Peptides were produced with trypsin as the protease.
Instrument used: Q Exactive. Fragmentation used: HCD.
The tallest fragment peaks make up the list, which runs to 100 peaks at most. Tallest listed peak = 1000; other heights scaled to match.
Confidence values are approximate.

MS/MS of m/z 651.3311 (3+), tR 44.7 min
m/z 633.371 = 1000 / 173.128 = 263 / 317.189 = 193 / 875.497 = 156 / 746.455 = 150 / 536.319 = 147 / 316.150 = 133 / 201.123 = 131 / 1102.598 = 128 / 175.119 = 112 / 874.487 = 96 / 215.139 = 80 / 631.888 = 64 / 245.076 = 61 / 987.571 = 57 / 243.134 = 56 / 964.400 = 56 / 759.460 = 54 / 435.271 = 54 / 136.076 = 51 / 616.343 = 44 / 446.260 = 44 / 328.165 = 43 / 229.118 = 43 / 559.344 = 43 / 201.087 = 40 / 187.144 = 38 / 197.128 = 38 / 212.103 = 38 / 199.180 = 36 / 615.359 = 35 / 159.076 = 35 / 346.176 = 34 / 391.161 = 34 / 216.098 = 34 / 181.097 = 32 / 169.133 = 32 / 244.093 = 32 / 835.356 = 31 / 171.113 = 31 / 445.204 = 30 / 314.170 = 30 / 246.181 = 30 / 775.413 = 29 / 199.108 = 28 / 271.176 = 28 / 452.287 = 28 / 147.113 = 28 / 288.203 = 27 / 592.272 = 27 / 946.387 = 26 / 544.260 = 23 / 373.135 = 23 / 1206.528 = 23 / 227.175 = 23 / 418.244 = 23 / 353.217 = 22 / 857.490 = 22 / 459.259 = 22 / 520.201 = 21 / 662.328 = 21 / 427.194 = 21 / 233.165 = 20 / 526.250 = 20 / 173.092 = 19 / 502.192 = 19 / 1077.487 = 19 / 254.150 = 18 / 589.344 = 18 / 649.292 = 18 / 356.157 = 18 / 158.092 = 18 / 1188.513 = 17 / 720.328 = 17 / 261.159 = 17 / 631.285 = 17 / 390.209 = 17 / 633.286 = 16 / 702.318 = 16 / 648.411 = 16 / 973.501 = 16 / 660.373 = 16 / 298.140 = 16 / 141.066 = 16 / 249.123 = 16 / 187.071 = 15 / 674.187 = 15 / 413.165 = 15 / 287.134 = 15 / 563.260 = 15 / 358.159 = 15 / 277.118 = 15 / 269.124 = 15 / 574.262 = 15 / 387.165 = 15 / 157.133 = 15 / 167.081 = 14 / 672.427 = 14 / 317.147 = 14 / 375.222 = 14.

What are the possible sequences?
ASASQFGADELEIPTFLR
Confidence in the match: 0.99
Also possible: nothing close

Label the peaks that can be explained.
  141.066 b2-18
  158.092 y1-17
  159.076 b2
  171.113 int PT-28
  175.119 y1
  181.097 int PT-18
  187.071 int AD
  199.108 int PT
  212.103 b3-18
  215.139 int EL-28
  216.098 int SQ
  233.165 int FL-28
  243.134 int EL
  244.093 int GAD
  245.076 int DE
  249.123 int TF
  261.159 int FL
  269.124 int ASQ-18
  271.176 y2-17
  287.134 int ASQ
  288.203 y2
  317.147 b4
  317.189 y5(2+)
  328.165 int PTF-18
  346.176 int PTF
  358.159 int DEL
  373.135 int GADE
  391.161 int FGAD
  418.244 y3-17
  427.194 b5-18
  435.271 y3
  445.204 b5
  459.259 int IPTF
  536.319 y4
  574.262 b6-18
  592.272 b6
  615.359 y5-18
  616.343 y5-17
  631.285 b7-18
  633.371 y5
  649.292 b7
  702.318 b8-18
  720.328 b8
  746.455 y6
  835.356 b9
  857.490 y7-18
  875.497 y7
  946.387 b10-18
  964.400 b10
  1077.487 b11
  1188.513 b12-18
  1206.528 b12
Another precursor seems to contribute: SLDLDSIIAEVK [z=2] - y1 147.113, b2 201.123, y2 246.181, b3 316.150, y3 375.222, y4 446.260, b5 544.260, y5 559.344, y6 672.427, y7 759.460, y8 874.487, y9 987.571, y10 1102.598